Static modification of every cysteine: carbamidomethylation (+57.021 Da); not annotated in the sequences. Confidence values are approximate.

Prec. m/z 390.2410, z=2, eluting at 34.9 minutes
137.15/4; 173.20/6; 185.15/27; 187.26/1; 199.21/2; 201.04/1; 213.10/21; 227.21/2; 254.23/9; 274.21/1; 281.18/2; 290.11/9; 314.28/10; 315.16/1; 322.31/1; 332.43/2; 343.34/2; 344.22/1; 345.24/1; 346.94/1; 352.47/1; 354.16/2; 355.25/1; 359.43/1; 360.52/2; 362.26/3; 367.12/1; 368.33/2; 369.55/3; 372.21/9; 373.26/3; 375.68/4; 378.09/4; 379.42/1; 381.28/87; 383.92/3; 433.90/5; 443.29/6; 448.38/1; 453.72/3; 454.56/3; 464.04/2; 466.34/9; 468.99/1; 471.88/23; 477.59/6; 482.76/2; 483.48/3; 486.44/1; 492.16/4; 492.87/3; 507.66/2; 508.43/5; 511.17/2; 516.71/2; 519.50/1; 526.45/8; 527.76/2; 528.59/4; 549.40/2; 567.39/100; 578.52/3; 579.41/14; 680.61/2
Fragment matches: 567.39 -> y5 | 381.28 -> prec-18(2+) | 185.15 -> a2 | 213.10 -> b2 | 314.28 -> b3 | 254.23 -> y2 | 466.34 -> y4 | 526.45 -> b5 | 508.43 -> b5-18 | 137.15 -> y1-18 | 549.40 -> y5-18 | 680.61 -> y6
Assignment: VITPDVK[Label:13C(6)15N(2)] (98%)
Modifications: a heavy SILAC label on K7; Error: -0.7 ppm; Intensity explained: 63%; Bond coverage: 4 of 6; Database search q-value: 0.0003; Protein: Ketol-acid reductoisomerase (NADP(+)) (ilvC, A6QIQ2); Taxon: Staphylococcus aureus; Order taken from the database: P4-D5, V6-K7

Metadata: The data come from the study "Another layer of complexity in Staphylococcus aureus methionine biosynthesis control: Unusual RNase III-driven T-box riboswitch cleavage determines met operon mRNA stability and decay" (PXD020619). Sample organism: Staphylococcus aureus subsp. aureus str. Newman. The peptides come from proteins digested with trypsin. Fragmentation method: CID. Expect fragment mass errors of up to 0.5 m/z.